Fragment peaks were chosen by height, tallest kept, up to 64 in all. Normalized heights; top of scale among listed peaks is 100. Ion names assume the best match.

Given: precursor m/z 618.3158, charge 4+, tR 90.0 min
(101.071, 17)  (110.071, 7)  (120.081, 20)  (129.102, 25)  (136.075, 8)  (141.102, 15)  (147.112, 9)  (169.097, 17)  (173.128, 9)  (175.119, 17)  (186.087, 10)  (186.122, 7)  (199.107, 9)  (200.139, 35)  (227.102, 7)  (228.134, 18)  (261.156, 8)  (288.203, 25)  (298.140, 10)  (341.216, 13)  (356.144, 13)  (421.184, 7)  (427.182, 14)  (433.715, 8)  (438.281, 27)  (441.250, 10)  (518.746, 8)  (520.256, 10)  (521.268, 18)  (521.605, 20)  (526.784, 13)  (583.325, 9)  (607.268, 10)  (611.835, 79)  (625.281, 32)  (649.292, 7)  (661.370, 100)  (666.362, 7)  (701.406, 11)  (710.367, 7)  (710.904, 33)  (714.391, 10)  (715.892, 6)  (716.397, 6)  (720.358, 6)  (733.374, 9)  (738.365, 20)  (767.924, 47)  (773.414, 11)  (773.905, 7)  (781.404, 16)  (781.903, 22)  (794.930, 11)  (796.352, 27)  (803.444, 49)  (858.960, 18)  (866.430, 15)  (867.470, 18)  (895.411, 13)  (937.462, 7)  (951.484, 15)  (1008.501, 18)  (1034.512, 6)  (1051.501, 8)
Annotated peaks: y1 +K 147.112, y2 +N 261.156, y8 951.484, y14++ 781.404, y14+++ 521.268, b3 +LRC(triox) 421.184, b4 +V 520.256, b6 +FE 796.352, y1-H2O 129.102, immonium H 110.071, immonium F 120.081, y14+++ isotope 521.605, y14++ isotope 781.903
Candidates, best first: {"LRC(triox)VFELPAENAKPHDVEINK": "very weak"}
Observed mass: 2469.234 Da

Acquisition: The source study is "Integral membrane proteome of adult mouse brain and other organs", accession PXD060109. Material from Mus musculus was analysed. Experimental condition: genotype: wild type; material: bladder; extract: integral membrane fraction (carbonate-extracted); time: adult. Enzyme: trypsin.